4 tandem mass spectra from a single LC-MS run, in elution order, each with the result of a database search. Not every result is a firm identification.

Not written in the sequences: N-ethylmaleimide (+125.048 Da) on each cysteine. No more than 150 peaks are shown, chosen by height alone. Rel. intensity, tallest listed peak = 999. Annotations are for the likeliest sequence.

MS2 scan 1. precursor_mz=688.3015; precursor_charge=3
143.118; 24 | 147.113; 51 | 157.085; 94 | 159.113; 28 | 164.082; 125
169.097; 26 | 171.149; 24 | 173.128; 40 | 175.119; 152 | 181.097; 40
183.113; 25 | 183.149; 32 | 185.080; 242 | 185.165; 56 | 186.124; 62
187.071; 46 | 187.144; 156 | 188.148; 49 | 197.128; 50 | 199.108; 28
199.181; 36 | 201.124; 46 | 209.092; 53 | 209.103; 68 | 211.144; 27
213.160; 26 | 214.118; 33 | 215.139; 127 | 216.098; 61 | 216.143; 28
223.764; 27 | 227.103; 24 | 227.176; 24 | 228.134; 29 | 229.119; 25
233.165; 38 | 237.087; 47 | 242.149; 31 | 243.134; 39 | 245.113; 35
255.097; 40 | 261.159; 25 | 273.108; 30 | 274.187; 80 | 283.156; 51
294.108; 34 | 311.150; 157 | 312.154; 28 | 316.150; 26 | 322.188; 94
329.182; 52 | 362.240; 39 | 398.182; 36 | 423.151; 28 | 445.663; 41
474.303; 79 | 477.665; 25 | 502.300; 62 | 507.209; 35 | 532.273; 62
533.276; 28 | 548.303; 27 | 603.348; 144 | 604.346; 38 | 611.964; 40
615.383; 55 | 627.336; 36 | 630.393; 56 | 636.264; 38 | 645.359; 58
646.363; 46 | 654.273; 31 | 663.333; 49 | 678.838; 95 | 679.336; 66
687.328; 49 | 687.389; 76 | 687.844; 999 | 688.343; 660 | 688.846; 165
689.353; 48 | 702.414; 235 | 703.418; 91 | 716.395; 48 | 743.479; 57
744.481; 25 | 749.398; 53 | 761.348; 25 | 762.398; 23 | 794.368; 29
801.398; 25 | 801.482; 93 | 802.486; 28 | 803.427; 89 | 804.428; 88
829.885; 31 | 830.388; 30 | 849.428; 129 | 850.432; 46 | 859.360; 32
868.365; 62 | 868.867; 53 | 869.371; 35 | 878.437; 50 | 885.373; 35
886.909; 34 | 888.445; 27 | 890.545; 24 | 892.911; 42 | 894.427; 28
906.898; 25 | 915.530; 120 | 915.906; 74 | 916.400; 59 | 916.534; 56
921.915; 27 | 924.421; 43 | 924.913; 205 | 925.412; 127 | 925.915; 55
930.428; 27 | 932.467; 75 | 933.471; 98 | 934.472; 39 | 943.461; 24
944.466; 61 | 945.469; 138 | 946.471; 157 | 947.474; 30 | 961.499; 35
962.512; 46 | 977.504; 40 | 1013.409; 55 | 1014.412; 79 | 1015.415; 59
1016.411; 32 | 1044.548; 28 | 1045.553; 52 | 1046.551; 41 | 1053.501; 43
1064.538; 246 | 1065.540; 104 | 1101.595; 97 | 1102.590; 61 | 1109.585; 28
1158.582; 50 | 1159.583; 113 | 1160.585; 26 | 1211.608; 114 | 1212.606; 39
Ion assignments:
147.113 y1
216.098 b2
329.182 b3
362.240 y3
548.303 y5
663.333 y6
762.398 y7
849.428 y8
850.432 y8 iso1
859.360 y16-NH3²⁺
962.512 y9
1109.585 y10
Best hit: SQLPDAAAM(ox)FLSVDADSKK plus an iron(III) ion in place of three protons (+52.911 Da), site not determined
Match confidence: low
Runners-up: none

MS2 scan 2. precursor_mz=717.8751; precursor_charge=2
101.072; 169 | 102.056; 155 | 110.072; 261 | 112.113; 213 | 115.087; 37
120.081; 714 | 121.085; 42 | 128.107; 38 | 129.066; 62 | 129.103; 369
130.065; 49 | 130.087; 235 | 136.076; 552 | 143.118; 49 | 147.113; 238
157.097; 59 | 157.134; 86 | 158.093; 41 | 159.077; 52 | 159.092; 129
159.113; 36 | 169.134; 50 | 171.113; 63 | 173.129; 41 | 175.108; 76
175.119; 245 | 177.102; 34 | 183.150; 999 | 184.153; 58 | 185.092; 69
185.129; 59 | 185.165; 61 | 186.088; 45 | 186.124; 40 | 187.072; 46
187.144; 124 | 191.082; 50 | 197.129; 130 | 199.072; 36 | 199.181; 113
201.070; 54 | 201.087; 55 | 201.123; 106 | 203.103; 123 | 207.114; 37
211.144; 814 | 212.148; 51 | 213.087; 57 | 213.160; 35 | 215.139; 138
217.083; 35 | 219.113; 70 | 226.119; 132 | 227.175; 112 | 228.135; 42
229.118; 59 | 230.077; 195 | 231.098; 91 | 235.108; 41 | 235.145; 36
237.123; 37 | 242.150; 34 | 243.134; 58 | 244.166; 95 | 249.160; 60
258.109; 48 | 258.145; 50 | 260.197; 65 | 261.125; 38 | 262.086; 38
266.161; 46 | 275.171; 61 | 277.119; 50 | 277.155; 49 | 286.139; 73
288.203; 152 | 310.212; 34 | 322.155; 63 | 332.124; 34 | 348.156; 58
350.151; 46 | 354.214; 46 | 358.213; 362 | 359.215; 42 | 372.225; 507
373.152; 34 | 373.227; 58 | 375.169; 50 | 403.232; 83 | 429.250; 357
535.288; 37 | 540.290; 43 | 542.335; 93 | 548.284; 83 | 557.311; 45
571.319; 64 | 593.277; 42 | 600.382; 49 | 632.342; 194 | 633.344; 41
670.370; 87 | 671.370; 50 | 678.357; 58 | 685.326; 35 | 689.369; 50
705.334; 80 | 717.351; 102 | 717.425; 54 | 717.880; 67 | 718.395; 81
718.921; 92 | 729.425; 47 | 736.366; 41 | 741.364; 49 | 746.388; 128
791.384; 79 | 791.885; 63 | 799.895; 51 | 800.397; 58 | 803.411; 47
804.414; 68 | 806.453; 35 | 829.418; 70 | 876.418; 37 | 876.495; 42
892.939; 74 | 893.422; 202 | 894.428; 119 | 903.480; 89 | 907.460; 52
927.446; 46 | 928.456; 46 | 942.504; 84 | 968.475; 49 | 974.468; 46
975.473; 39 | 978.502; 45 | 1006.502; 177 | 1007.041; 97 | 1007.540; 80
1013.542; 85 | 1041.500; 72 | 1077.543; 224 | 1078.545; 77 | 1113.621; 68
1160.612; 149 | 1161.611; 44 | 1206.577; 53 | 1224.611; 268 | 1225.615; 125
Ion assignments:
101.072 immonium Q
120.081 immonium F
121.085 immonium F iso1
129.103 y1-H2O
130.087 y1-NH3
136.076 immonium Y
147.113 y1
157.134 internal AL-CO
183.150 a2
184.153 a2 iso1
185.129 internal AL
211.144 b2
212.148 b2 iso1
219.113 internal FA
226.119 internal PQ
258.145 y2-NH3
261.125 internal LM(ox)
262.086 internal M(ox)N
275.171 y2
354.214 y3-H2O
358.213 b3
359.215 b3 iso1
372.225 y3
373.227 y3 iso1
375.169 internal LM(ox)N
429.250 b4
535.288 y4
542.335 b5
632.342 y5
633.344 y5 iso1
689.369 b6
717.880 parent²⁺
746.388 y6
803.411 b7
829.418 y7-CH4SO
893.422 y7
894.428 y7 iso1
942.504 y8-CH4SO
1006.502 y8
1013.542 y9-CH4SO
1077.543 y9
1078.545 y9 iso1
1160.612 y10-CH4SO
1161.611 y10-CH4SO iso1
1224.611 y10
1225.615 y10 iso1
Best hit: (+26)-ALFALM(ox)NPYPQK
Match confidence: high
Runners-up: none
Intensity explained: 54% | Cleavages seen: 10 of 11

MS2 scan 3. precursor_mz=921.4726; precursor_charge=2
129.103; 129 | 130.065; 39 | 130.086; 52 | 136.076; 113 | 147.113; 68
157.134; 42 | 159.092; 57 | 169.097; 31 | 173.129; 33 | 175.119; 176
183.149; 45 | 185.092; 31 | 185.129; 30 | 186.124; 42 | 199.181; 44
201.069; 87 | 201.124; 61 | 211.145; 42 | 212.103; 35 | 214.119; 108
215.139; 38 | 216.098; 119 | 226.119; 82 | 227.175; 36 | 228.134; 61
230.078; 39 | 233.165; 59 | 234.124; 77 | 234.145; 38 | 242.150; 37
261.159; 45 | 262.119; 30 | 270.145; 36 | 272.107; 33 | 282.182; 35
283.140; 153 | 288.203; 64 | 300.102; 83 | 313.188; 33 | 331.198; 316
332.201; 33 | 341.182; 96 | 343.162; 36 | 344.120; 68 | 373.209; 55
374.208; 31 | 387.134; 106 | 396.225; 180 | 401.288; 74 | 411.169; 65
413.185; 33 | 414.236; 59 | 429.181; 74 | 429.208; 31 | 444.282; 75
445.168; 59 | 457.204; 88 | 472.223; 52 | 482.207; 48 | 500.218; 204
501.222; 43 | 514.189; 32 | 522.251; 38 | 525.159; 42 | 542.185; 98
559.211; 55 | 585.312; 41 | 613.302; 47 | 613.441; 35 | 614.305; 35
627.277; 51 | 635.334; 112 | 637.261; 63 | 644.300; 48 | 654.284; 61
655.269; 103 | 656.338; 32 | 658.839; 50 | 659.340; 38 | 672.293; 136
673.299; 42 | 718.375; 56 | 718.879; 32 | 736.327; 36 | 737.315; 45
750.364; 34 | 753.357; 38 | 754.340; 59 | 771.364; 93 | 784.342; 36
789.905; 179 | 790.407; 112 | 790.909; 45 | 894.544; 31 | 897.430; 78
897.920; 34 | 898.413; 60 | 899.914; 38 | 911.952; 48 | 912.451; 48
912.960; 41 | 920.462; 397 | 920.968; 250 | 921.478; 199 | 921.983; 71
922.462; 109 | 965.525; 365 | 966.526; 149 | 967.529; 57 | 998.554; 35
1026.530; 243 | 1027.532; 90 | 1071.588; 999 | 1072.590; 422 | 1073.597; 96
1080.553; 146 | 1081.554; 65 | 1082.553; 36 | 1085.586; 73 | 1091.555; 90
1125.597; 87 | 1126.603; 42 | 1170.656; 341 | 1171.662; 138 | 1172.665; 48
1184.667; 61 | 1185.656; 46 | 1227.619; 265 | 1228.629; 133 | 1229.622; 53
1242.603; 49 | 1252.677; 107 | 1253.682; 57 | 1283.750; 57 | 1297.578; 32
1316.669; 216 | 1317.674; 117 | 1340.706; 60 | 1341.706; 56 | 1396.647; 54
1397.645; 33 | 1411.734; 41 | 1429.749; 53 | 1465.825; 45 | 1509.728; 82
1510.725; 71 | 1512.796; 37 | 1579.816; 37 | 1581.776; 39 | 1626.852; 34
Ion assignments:
129.103 y1-H2O
130.086 y1-NH3
147.113 y1
173.129 a2
201.124 b2
234.145 y2
313.188 y3-H2O
331.198 y3
332.201 y3 iso1
387.134 internal SCA
411.169 b3-H2O
413.185 internal CAI
429.181 b3
444.282 y4
472.223 a4
482.207 b4-H2O
500.218 b4
501.222 b4 iso1
522.251 internal PMGHV
613.302 b5
614.305 b5 iso1
635.334 internal PMGHVL
911.952 parent-NH3²⁺
912.451 parent-NH3²⁺ iso1
912.960 parent-NH3²⁺ iso2
920.462 parent²⁺
920.968 parent²⁺ iso1
921.478 parent²⁺ iso2
921.983 parent²⁺ iso3
965.525 y9
966.526 y9 iso1
967.529 y9 iso2
1080.553 y10
1081.554 y10 iso1
1082.553 y10 iso2
1227.619 y11
1228.629 y11 iso1
1229.622 y11 iso2
1297.578 b11
1340.706 y12
1341.706 y12 iso1
1396.647 b12
1397.645 b12 iso1
1411.734 y13
1509.728 b13
1510.725 b13 iso1
Best hit: LSCAIFDPMGHVLPSK with an M+2 precursor
Match confidence: high
Runners-up: none
Intensity explained: 35% | Cleavages seen: 11 of 15

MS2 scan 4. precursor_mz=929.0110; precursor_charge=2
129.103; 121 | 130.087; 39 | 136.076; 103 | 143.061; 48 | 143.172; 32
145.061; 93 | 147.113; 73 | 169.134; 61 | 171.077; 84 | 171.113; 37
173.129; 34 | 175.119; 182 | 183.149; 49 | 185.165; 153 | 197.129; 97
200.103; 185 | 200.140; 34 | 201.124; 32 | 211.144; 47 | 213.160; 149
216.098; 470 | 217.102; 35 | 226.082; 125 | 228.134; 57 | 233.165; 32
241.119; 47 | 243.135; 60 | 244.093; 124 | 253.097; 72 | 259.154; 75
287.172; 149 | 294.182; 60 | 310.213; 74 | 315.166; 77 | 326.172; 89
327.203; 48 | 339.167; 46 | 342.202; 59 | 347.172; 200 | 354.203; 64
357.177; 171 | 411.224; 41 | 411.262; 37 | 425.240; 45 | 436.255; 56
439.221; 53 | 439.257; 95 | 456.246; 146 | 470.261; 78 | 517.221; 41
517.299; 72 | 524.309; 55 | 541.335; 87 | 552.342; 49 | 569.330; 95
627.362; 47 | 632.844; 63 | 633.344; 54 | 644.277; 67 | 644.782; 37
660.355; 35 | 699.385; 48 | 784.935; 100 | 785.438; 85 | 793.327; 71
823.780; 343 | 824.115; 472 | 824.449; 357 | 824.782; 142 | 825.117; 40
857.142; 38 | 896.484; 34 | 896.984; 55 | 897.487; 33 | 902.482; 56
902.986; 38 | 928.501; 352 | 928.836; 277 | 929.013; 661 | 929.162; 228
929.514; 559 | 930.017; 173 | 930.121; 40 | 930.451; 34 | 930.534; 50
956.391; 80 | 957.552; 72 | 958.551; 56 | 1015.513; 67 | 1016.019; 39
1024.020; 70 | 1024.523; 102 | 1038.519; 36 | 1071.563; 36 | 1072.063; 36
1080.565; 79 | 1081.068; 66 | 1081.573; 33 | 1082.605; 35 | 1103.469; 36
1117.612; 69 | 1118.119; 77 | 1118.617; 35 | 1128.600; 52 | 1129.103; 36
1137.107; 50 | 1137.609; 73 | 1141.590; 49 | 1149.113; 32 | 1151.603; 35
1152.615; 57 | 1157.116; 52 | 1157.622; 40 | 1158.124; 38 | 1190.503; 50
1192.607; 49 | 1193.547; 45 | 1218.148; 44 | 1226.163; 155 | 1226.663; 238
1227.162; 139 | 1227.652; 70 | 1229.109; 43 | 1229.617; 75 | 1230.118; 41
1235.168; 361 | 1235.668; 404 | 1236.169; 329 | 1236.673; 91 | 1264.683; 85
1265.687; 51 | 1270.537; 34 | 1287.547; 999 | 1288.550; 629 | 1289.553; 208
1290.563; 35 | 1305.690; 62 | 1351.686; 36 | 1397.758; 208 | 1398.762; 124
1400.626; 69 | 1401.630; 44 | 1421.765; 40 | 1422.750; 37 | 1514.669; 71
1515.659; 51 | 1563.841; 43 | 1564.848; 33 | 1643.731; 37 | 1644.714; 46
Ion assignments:
129.103 y1-H2O
130.087 y1-NH3
147.113 y1
183.149 a2
211.144 b2
294.182 y2
326.172 b3
411.262 a4
436.255 y4
439.257 b4
552.342 b5
929.013 parent²⁺
929.514 parent²⁺ iso1
930.017 parent²⁺ iso2
1192.607 y10
1305.690 y11
1421.765 b12
1563.841 b14
1564.848 b14 iso1
Best hit: (+26)-LADLLLQEERVDAAFK
Match confidence: low
Runners-up: none

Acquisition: Material from Drosophila melanogaster was analysed. Sample details: strain: S2R+; material: cells; genotype: control knockdown (lacZ dsRNA). Cleavage enzyme: trypsin. Spectra were acquired by HCD fragmentation; the instrument was Q Exactive Plus.